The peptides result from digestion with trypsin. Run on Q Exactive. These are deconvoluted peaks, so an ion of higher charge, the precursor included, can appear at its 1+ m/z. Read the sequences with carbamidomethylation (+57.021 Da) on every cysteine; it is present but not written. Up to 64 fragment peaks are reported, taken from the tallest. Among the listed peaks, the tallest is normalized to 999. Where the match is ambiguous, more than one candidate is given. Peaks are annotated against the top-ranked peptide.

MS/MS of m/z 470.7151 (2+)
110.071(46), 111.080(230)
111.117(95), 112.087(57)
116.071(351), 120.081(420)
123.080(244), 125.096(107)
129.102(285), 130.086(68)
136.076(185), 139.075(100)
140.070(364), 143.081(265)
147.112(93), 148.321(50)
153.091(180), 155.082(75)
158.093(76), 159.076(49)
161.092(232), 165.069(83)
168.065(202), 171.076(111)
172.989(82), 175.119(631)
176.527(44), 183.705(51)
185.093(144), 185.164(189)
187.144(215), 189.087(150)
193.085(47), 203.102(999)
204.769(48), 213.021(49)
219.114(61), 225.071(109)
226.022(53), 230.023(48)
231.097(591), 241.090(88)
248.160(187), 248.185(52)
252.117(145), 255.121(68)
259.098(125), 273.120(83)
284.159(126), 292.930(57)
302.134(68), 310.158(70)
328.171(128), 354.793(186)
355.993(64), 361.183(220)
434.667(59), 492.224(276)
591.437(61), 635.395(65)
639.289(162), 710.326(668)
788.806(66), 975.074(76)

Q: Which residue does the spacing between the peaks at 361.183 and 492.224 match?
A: It works out to 131.041, which fits methionine (M) (residue mass 131.040).

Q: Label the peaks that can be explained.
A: 112.087 = imm R-NH3; 120.081 = imm F; 158.093 = y1-NH3; 175.119 = y1; 203.102 = a2; 231.097 = b2; 273.120 = y2-NH3; 302.134 = b3; 361.183 = y3; 492.224 = y4; 639.289 = y5; 710.326 = y6

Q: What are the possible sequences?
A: TEAFMADR, probability 98%

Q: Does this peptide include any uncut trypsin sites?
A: No site was missed.

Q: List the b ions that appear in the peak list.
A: b2 and b3.